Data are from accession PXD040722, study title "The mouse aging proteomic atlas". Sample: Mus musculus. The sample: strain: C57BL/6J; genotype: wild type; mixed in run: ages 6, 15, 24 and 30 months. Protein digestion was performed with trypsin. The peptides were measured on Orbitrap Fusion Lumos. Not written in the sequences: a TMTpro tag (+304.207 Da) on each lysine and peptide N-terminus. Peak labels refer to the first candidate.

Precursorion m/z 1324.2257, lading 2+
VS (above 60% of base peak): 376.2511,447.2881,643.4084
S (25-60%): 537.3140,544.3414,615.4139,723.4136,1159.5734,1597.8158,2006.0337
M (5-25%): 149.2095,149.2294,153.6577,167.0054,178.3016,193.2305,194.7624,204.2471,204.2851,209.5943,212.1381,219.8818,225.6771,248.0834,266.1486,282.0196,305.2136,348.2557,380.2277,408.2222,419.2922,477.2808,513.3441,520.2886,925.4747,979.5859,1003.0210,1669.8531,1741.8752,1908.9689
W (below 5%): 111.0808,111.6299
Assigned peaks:
y5: 537.3140
y7 +SV: 723.4136
y9 +SD: 925.4747
y11 +FS: 1159.5734
y15: 1597.8158
y20^2: 1003.0210
b1 +A: 376.2511
b2 +A: 447.2881
b3 +P: 544.3414
b4 +V: 643.4084
b8: 979.5859
y5-NH3: 520.2886
a1: 348.2557
a2: 419.2922
a4: 615.4139
internal-PPA: 266.1486
internal-PPAAA: 408.2222
intact tag: 305.2136
Proposed peptide: AAPVPPAAAPLLDFSSDSVPPAPR
Probability correct: 0.90
Modified residues: only the fixed ones | Precursor error: +1.0 ppm | Matched intensity: 73% | Precursor neutral mass: 2646.437 Da